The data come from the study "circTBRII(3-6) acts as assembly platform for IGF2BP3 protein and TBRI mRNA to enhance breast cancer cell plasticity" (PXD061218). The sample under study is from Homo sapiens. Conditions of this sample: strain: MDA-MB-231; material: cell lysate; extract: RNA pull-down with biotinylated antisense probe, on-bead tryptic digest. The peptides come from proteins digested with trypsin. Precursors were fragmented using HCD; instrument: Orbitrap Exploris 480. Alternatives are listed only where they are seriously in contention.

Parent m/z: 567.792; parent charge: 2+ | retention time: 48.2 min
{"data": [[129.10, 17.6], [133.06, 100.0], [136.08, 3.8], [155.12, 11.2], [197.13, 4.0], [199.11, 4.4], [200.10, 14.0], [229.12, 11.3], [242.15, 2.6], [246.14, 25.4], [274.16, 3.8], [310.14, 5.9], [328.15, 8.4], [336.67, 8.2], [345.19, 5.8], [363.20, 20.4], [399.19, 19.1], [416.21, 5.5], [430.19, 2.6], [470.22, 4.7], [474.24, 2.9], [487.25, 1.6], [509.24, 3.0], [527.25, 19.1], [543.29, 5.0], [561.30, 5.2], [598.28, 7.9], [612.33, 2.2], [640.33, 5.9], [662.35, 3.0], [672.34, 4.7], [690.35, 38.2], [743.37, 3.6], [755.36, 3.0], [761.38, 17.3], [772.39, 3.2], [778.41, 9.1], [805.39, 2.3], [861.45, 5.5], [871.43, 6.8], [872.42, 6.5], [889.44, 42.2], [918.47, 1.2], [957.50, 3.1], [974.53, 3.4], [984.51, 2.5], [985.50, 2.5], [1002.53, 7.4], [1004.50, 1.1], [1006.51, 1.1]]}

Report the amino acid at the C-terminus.
Asparagine, written N.

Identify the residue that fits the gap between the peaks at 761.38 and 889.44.
Here the gap is 128.06, a match for glutamine (Q) with its residue mass of 128.06.

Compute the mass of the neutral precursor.
It comes to 1133.569 Da, via (m/z − 1.00728) × 2.

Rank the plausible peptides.
  KYAPTEAQLN 99%

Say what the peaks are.
y1 at 133.06; b8 at 889.44; b6 at 690.35; y2 at 246.14; b3 at 363.20; int. APTE at 399.19; int. PTEAQ at 527.25; b7 at 761.38; int. AQ at 200.10; y2-NH3 at 229.12; int. PTE at 328.15; b6-H2O(2+) at 336.67; b9 at 1002.53; b8-H2O at 871.43; b8-NH3 at 872.42; int. PTE-H2O at 310.14; int. PTEAQL at 640.33; b3-H2O at 345.19; a8 at 861.45; b5 at 561.30; b5-H2O at 543.29; b6-H2O at 672.34; int. PT at 199.11; b2-H2O at 274.16; imm(Y) at 136.08; b7-H2O at 743.37; a9 at 974.53; y7 at 772.39; a6 at 662.35; y7-NH3 at 755.36; int. QL at 242.15; int. TEAQ at 430.19; b9-H2O at 984.51; b9-NH3 at 985.50